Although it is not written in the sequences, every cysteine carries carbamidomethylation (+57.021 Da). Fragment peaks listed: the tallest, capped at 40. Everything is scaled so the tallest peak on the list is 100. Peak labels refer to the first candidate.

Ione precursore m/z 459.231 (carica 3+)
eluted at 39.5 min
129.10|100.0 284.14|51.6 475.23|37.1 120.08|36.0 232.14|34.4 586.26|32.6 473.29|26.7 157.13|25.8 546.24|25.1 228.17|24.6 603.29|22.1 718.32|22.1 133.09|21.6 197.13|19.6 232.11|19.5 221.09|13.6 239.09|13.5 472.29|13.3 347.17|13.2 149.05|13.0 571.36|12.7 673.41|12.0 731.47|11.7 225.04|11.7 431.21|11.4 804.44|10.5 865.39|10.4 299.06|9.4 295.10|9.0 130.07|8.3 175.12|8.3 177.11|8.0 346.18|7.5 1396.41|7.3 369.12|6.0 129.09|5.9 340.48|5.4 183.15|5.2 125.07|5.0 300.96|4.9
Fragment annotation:
175.12: y1 +R
232.14: y2 +G
347.17: y3 +N[+0.9840]
475.23: y4 +Q
603.29: y5 +Q
718.32: y6 +D
865.39: y7 +F
228.17: b2 +KV
586.26: y5-NH3
431.21: internal PWF
546.24: internal PWFD
120.08: immonium F
Call: KVPWFDQQN[+0.9840]GR
ID confidence: very likely
Lower-ranked matches: KVPWFDQQ[+0.9840]NGR, long shot
Too few site-determining ions to place the modification firmly.
Mods: deamidation on N9; Chemical formula: C62H90N18O18; Calculated mass: 1374.6680 Da; Share of listed intensity explained: 38%; Backbone bonds with an ion: 8 of 10; Protein: Histone H1.10 (H1-10, Q92522); Location: 76-86; Species: Homo sapiens; Residues whose order the peaks leave open: K1-V2, P3-W4

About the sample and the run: The sample was obtained from Homo sapiens. The protease here was trypsin. Fragmentation was done with HCD.